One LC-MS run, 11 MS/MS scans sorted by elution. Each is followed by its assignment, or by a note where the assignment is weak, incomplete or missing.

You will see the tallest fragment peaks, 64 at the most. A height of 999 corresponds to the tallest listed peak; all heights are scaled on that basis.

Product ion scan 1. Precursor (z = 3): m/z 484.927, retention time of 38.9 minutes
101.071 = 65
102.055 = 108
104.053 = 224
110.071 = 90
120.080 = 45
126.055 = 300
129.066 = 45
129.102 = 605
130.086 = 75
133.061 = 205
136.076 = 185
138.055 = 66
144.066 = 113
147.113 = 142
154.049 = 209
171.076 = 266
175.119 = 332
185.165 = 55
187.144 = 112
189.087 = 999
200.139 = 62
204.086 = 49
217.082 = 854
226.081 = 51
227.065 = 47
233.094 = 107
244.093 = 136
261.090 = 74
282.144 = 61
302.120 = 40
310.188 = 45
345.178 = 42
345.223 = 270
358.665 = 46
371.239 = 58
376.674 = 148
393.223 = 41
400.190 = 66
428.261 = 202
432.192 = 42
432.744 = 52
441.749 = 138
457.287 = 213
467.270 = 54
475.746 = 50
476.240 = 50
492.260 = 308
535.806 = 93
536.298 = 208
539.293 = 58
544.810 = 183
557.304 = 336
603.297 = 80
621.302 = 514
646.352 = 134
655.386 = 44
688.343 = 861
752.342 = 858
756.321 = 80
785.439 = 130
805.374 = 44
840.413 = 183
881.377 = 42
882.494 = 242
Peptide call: DQQAKPPPTTLEK (confidence 0.90)
Calculated monoisotopic mass: 1451.7620 Da; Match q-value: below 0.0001; From protein: Zinc transporter ZIP12 (Slc39a12, Q5FWH7); Protein's organism: Mus musculus; Measured neutral mass: 1451.759 Da
Fragment annotation:
* 101.071 = immonium Q
* 102.055 = immonium E
* 129.102 = y1-H2O+
* 130.086 = y1-NH3+
* 147.113 = y1+
* 226.081 = b2-H2O+
* 227.065 = b2-NH3+
* 244.093 = b2+
* 393.223 = y7++
* 432.744 = y8-H2O++
* 441.749 = y8++
* 785.439 = y7+
* 882.494 = y8+

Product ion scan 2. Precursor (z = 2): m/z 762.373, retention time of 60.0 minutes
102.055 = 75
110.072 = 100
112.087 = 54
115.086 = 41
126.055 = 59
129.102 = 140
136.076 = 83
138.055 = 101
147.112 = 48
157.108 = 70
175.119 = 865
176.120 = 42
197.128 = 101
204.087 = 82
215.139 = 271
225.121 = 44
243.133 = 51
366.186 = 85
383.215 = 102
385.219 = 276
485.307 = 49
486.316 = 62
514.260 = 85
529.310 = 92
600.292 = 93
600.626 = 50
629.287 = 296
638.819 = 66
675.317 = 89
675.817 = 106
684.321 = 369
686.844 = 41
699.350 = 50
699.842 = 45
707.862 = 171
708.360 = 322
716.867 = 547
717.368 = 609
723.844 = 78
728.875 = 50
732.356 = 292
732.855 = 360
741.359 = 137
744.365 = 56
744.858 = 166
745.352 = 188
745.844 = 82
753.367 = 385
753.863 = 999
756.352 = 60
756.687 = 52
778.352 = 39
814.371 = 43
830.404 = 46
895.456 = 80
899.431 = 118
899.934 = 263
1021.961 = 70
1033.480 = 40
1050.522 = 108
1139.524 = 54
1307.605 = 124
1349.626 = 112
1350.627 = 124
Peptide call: RLDEDLAGYC[Carbamidomethyl]RR (confidence 0.99)
Calculated monoisotopic mass: 1522.7311 Da; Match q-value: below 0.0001; From protein: 2',3'-cyclic-nucleotide 3'-phosphodiesterase (Cnp, P16330); Protein's organism: Mus musculus; Measured neutral mass: 1522.731 Da
Fragment annotation:
* 102.055 = immonium E
* 112.087 = immonium R-NH3
* 136.076 = immonium Y
* 157.108 = y1-H2O+
* 175.119 = y1+
* 385.219 = b3+
* 514.260 = b4+
* 629.287 = b5+
* 675.317 = b11++
* 675.817 = b11++ isotope
* 684.321 = y11++
* 753.367 = prec-H2O++
* 753.863 = prec-NH3++
* 895.456 = y7+
* 1139.524 = y9+
* 1349.626 = b11+
* 1350.627 = b11+ isotope

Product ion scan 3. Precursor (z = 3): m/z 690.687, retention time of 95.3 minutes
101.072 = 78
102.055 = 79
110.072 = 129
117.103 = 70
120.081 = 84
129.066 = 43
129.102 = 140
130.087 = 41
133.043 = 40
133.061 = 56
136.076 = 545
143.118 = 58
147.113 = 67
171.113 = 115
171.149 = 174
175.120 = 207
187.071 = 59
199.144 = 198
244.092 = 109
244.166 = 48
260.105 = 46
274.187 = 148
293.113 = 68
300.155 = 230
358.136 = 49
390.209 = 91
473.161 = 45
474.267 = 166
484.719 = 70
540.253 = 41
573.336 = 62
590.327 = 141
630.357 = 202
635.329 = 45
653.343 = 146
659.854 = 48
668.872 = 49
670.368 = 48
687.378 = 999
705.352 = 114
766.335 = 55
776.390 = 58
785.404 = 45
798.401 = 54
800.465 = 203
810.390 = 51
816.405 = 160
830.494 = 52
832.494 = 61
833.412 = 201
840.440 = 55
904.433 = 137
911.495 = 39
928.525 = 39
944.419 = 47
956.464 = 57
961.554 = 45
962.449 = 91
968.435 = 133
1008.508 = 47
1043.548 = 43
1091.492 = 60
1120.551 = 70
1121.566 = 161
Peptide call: VVLGDSVDGGGADQLGGVAEVR (confidence 0.99)
Calculated monoisotopic mass: 2069.0389 Da; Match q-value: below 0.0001; From protein: Guided entry of tail-anchored proteins factor CAMLG (Camlg, P49070); Protein's organism: Mus musculus; Measured neutral mass: 2069.039 Da
Fragment annotation:
* 101.072 = immonium Q
* 102.055 = immonium E
* 171.149 = a2+
* 175.120 = y1+
* 199.144 = b2+
* 244.092 = int. GAD
* 274.187 = y2+
* 300.155 = int. VAE
* 474.267 = y4+
* 573.336 = y5+
* 630.357 = y6+
* 687.378 = y7+
* 785.404 = b8+
* 800.465 = y8+
* 911.495 = y9-NH3+
* 928.525 = y9+
* 956.464 = b11+
* 1043.548 = y10+
Probably co-isolated: HSFPALYYEEGADSLSQR [z=3] - y3+ 390.209, b5+ 540.253, y5+ 590.327, b6+ 653.343, y6+ 705.352, y7+ 776.390, b7+ 816.405, y8+ 833.412, y9+ 962.449, y10+ 1091.492

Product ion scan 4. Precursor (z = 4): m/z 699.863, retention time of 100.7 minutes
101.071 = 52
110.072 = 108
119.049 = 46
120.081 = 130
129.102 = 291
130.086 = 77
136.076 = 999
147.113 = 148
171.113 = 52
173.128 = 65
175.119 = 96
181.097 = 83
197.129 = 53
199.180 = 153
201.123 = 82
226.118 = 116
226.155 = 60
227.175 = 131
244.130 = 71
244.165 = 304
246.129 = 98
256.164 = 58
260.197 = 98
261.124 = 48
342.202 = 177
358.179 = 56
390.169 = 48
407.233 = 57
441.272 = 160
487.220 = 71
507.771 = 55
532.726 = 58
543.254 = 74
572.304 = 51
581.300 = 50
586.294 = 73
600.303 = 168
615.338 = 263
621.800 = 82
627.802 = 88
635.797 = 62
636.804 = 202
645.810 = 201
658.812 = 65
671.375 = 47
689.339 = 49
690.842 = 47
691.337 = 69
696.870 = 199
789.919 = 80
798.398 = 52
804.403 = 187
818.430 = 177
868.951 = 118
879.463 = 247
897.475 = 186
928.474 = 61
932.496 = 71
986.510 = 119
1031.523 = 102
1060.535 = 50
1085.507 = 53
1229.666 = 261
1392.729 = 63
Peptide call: VPLM[Oxidation]ELPTYTGSVYPTVKPYHYPK (confidence 0.99)
Calculated monoisotopic mass: 2795.4244 Da; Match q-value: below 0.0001; From protein: A-type potassium channel modulatory protein DPP6 (Dpp6, Q9Z218); Protein's organism: Mus musculus; Measured neutral mass: 2795.423 Da
Fragment annotation:
* 110.072 = immonium H
* 129.102 = y1-H2O+
* 130.086 = y1-NH3+
* 136.076 = immonium Y
* 147.113 = y1+
* 173.128 = int. TV-CO
* 197.129 = b2+
* 201.123 = int. TV
* 226.118 = int. GSV-H2O
* 226.155 = y2-H2O+
* 244.130 = int. GSV
* 244.165 = y2+
* 261.124 = int. LM[Oxidation]
* 358.179 = int. PLM[Oxidation]
* 390.169 = int. LM[Oxidation]E
* 487.220 = int. PLM[Oxidation]E
* 507.771 = y8-NH3++
* 586.294 = b5+
* 600.303 = int. PLM[Oxidation]EL
* 615.338 = y10++
* 696.870 = y11++
* 789.919 = y13++
* 804.403 = y6+
* 818.430 = y14++
* 868.951 = y15++
* 879.463 = b8-H2O+
* 897.475 = b8+
* 932.496 = y7+
* 1060.535 = b9+
* 1229.666 = y10+
* 1392.729 = y11+

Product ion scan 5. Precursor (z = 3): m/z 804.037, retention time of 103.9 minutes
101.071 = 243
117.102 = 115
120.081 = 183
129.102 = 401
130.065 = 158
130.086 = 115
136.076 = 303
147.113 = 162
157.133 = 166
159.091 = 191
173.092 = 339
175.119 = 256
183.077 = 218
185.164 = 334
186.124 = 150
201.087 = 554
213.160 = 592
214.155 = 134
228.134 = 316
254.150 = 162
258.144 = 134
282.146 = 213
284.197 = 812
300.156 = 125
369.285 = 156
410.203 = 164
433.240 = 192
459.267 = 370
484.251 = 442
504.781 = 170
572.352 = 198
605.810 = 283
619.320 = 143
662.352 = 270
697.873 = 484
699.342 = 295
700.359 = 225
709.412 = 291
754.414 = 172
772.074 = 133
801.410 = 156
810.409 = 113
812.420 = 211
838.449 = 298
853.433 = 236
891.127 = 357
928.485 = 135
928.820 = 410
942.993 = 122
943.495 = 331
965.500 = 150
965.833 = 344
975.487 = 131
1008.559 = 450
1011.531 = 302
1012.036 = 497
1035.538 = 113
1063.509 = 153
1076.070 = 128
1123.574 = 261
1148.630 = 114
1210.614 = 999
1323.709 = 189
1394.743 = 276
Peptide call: NVQLEDEGIYNC[Carbamidomethyl]YITNPPDR (confidence 0.90)
Calculated monoisotopic mass: 2409.0907 Da; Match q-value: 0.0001; From protein: Sodium channel regulatory subunit beta-2 (Scn2b, Q56A07); Protein's organism: Mus musculus; Measured neutral mass: 2409.089 Da
Fragment annotation:
* 101.071 = immonium Q
* 136.076 = immonium Y
* 175.119 = y1+
* 186.124 = a2+
* 484.251 = y4+
* 812.420 = y7+
* 975.487 = y8+
Probably co-isolated: VLAISDGIEHIGNLR [z=2] - b2+ 213.160, b3+ 284.197, y4+ 459.267, y5+ 572.352, y6+ 709.412, y7+ 838.449, y9+ 1008.559, b10+ 1035.538, b11+ 1148.630, y11+ 1210.614, y13+ 1394.743

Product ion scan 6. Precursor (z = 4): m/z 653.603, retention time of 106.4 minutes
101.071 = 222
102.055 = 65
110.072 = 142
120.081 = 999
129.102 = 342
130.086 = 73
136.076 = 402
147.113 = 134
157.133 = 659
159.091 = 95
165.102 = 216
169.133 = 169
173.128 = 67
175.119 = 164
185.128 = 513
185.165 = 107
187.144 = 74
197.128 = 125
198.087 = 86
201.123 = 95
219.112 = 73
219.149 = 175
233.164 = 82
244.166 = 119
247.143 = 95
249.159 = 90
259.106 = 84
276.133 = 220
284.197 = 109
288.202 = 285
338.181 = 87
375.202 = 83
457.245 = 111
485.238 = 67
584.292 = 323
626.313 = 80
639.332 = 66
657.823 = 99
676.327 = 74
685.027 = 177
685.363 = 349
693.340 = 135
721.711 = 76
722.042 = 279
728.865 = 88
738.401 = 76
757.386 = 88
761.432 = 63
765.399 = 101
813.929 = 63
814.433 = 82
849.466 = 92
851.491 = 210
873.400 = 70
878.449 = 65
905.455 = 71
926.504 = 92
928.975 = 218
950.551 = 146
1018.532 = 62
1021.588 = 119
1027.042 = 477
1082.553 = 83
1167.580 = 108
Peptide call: ALVFQPVTELKDQTDFEHRIPK (confidence 0.99)
Calculated monoisotopic mass: 2610.3806 Da; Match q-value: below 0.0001; From protein: ATP-dependent 6-phosphofructokinase, muscle type (Pfkm, P47857); Protein's organism: Mus musculus; Measured neutral mass: 2610.383 Da
Fragment annotation:
* 101.071 = immonium Q
* 102.055 = immonium E
* 110.072 = immonium H
* 120.081 = immonium F
* 129.102 = y1-H2O+
* 130.086 = y1-NH3+
* 147.113 = y1+
* 157.133 = a2+
* 169.133 = int. PV-CO
* 173.128 = int. VT-CO
* 185.128 = b2+
* 197.128 = int. PV
* 201.123 = int. VT
* 219.149 = int. VF-CO
* 244.166 = y2+
* 247.143 = int. VF
* 276.133 = int. FQ
* 284.197 = b3+
* 375.202 = int. VFQ
* 685.027 = y17+++
* 685.363 = y17+++ isotope
* 693.340 = y11++
* 757.386 = y12++
* 761.432 = y6-H2O+
* 813.929 = y13++
* 814.433 = y13++ isotope
* 878.449 = y14++
* 926.504 = y7+
* 928.975 = y15++
* 1018.532 = y17-NH3++
* 1027.042 = y17++
* 1082.553 = y18-NH3++

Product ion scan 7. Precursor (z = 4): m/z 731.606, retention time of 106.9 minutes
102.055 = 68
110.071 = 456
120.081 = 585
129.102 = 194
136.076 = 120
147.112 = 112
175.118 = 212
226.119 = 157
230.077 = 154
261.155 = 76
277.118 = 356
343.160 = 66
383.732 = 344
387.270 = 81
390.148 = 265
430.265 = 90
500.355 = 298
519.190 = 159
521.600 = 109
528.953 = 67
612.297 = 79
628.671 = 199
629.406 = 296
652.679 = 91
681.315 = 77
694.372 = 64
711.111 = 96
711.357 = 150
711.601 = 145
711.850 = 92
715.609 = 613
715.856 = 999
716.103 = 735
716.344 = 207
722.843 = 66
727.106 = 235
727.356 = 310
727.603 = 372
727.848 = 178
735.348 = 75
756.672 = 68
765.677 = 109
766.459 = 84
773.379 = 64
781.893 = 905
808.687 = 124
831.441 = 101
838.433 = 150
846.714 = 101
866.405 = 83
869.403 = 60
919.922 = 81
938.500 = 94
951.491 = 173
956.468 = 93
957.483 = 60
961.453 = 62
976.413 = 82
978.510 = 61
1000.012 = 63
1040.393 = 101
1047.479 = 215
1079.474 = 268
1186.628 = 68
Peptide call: RFM[Oxidation]GNSSEDALDRELTFGDHELVIR (confidence 0.90)
Calculated monoisotopic mass: 2922.3930 Da; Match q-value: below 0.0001; From protein: Sodium/hydrogen exchanger 6 (Slc9a6, A1L3P4); Protein's organism: Mus musculus; Measured neutral mass: 2922.395 Da
Fragment annotation:
* 102.055 = immonium E
* 110.071 = immonium H
* 120.081 = immonium F
* 175.118 = y1+
* 383.732 = y6++
* 387.270 = y3+
* 500.355 = y4+
* 528.953 = y13+++
* 628.671 = y16+++
* 629.406 = y5+
* 715.609 = prec-CH4SO++++
* 715.856 = prec-CH4SO++++ isotope
* 716.103 = prec-CH4SO++++ 2nd isotope
* 727.106 = prec-H2O++++
* 727.356 = prec-NH3++++
* 727.603 = prec-NH3++++ isotope
* 727.848 = prec-NH3++++ 2nd isotope
* 765.677 = b20+++
* 766.459 = y6+
* 808.687 = b21+++
* 869.403 = b15++
* 919.922 = b16++
* 938.500 = y8+
* 976.413 = b9-CH4SO+
* 1000.012 = y17++
* 1040.393 = b9+
* 1079.474 = b19++
* 1186.628 = y10+
Probably co-isolated: VDHESLNATPQVAM[Oxidation]QVLEIHYTPSVK [z=4] - y1+ 147.112, y4+ 430.265, b6+ 681.315, y6+ 694.372, b8+ 866.405

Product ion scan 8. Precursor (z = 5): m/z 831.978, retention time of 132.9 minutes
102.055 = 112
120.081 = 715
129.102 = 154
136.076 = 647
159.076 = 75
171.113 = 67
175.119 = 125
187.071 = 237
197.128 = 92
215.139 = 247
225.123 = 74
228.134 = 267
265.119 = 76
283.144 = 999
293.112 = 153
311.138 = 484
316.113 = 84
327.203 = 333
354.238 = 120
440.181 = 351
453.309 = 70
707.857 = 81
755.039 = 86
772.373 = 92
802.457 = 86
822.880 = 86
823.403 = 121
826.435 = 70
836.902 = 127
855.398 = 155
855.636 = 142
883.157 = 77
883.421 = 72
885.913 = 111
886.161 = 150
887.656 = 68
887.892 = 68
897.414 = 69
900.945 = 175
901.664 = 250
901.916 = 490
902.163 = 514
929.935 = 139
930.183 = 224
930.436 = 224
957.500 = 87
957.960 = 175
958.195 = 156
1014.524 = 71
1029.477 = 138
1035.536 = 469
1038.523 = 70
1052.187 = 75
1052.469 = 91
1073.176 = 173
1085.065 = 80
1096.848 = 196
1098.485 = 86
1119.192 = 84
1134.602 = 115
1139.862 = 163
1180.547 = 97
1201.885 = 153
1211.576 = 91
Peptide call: FYELGEEAM[Oxidation]EMFREDEGYIKEEERPLPENEFQR (confidence 0.45) / FYELGEEAMEM[Oxidation]FREDEGYIKEEERPLPENEFQR (confidence 0.45)
The fragments leave the site open.
From protein: Potassium voltage-gated channel subfamily A member 2 (Kcna2, P63141); Protein's organism: Mus musculus; Measured neutral mass: 4154.854 Da
Fragment annotation for the first candidate:
* 102.055 = immonium E
* 120.081 = immonium F
* 136.076 = immonium Y
* 159.076 = int. GE-CO
* 171.113 = int. LG
* 175.119 = y1+
* 187.071 = int. GE
* 265.119 = int. YE-CO
* 283.144 = a2+
* 293.112 = int. YE
* 311.138 = b2+
* 316.113 = int. GEE
* 440.181 = b3+
* 707.857 = y11++
* 755.039 = y18+++
* 772.373 = y12++
* 836.902 = y13++
* 900.945 = y14++
* 957.500 = y15++
* 1073.176 = y25+++
* 1096.848 = y26+++
* 1139.862 = y27+++
* 1180.547 = y19-H2O++
* 1201.885 = y29+++

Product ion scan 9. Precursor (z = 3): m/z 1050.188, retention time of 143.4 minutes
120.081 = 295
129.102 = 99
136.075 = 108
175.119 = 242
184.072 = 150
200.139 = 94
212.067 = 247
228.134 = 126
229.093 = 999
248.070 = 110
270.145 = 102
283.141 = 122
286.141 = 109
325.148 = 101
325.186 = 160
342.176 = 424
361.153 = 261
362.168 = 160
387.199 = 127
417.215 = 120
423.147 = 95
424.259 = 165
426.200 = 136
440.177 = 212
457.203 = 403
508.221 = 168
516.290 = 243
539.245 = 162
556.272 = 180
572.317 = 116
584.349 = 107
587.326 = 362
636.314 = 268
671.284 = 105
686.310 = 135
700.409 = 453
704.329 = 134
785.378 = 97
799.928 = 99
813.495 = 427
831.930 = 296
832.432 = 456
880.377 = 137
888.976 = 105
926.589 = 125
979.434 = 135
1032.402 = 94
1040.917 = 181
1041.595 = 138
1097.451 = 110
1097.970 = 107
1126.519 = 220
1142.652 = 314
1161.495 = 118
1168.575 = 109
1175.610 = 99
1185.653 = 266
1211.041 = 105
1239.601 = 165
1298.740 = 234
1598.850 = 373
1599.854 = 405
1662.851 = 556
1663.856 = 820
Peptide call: NNIDVFYFSC[Carbamidomethyl]LIPLNVLFVEDGKM[Oxidation]ER (confidence 0.90)
Calculated monoisotopic mass: 3147.5409 Da; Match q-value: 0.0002; From protein: AP-2 complex subunit beta (Ap2b1, Q9DBG3); Protein's organism: Mus musculus; Measured neutral mass: 3147.542 Da
Fragment annotation:
* 120.081 = immonium F
* 136.075 = immonium Y
* 175.119 = y1+
* 212.067 = b2-NH3+
* 229.093 = b2+
* 325.148 = b3-NH3+
* 325.186 = int. PLN
* 342.176 = b3+
* 361.153 = int. SC[Carbamidomethyl]L
* 362.168 = int. DVF
* 387.199 = y3-CH4SO+
* 440.177 = b4-NH3+
* 457.203 = b4+
* 508.221 = int. FSC[Carbamidomethyl]L
* 539.245 = b5-NH3+
* 556.272 = b5+
* 572.317 = y5-CH4SO+
* 636.314 = y5+
* 686.310 = b6-NH3+
* 799.928 = y14-CH4SO++
* 831.930 = y14++
* 832.432 = y14++ isotope
* 880.377 = y7+
* 1126.519 = y9+
* 1175.610 = y10-CH4SO+
* 1239.601 = y10+
* 1598.850 = y14-CH4SO+
* 1599.854 = y14-CH4SO+ isotope
* 1662.851 = y14+
* 1663.856 = y14+ isotope

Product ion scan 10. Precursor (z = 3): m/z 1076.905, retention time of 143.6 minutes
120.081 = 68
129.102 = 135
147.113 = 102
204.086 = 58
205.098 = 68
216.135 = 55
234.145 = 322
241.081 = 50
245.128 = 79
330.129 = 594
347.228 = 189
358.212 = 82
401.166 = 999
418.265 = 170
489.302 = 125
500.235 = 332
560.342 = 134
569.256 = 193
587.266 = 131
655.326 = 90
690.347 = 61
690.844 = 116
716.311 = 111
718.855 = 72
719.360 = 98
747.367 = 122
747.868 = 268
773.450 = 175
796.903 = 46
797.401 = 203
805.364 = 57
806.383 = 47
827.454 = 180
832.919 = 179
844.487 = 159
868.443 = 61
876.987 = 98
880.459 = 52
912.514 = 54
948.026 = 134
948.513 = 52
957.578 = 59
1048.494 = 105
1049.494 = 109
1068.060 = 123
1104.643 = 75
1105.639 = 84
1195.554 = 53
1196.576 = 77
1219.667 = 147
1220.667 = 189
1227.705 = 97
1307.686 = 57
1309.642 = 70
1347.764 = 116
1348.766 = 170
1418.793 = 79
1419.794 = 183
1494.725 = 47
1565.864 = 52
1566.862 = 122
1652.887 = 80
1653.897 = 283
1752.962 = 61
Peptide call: GFVPFLVSATAGTTVYGAFDPLLAVADIC[Carbamidomethyl]KK (confidence 0.60)
Measured neutral mass: 3227.693 Da
Fragment annotation:
* 120.081 = immonium F
* 129.102 = y1-H2O+
* 147.113 = y1+
* 205.098 = b2+
* 1227.705 = y11+

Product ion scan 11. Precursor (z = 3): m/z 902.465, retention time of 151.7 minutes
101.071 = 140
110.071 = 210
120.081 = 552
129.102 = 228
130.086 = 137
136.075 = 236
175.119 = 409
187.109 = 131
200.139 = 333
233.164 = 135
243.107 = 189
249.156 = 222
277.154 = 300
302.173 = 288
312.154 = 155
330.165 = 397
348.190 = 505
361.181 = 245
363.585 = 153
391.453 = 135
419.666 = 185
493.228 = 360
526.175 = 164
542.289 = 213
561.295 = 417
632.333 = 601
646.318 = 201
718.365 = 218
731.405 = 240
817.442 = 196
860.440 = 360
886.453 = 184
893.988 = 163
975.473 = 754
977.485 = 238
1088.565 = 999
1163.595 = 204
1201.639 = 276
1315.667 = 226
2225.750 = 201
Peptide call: IYAIQEVC[Carbamidomethyl]VSVQNILDEVASLGER (confidence 0.99)
Calculated monoisotopic mass: 2704.3742 Da; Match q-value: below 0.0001; From protein: Multiple C2 and transmembrane domain-containing protein 1 (Mctp1, E9PV86); Protein's organism: Mus musculus; Measured neutral mass: 2704.373 Da
Fragment annotation:
* 101.071 = immonium Q
* 136.075 = immonium Y
* 175.119 = y1+
* 187.109 = int. VS
* 243.107 = int. QN
* 249.156 = a2+
* 277.154 = b2+
* 348.190 = b3+
* 361.181 = y3+
* 561.295 = y5+
* 632.333 = y6+
* 718.365 = b6+
* 731.405 = y7+
* 817.442 = b7+
* 860.440 = y8+
* 975.473 = y9+
* 977.485 = b8+
* 1088.565 = y10+
* 1163.595 = b10+
* 1201.639 = y11+
* 1315.667 = y12+

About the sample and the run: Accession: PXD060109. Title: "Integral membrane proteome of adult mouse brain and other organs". The sample under study is from Mus musculus. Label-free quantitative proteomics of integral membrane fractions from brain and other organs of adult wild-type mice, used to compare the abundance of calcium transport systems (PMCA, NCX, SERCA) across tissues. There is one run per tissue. Sample conditions: genotype: wild type; material: forebrain; extract: integral membrane fraction (carbonate-extracted); time: adult. The protein sample was treated with trypsin for digestion.